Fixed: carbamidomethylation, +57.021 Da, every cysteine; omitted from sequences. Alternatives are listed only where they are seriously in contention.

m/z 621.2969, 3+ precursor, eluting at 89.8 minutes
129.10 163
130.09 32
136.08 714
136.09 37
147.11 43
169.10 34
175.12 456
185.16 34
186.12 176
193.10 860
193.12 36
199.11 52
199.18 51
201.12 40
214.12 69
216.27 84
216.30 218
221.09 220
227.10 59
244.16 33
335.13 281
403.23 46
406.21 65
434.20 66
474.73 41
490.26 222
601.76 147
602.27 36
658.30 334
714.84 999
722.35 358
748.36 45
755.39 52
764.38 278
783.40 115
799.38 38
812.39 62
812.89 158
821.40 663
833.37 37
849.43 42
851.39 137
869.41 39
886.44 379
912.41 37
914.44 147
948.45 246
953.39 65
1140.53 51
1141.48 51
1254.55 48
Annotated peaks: no assignments
Peptide: unknown

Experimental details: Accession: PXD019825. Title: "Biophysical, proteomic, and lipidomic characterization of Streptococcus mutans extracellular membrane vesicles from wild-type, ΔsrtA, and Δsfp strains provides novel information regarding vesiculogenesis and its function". The material is from Streptococcus mutans serotype C. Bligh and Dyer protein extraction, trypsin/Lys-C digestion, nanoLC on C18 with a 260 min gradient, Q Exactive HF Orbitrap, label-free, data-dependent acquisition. Sample conditions: material: cytoplasmic membrane; medium: Terleckyj defined medium; genotype: srtA deletion. Cleavage enzyme: trypsin. The instrument was Q Exactive HF.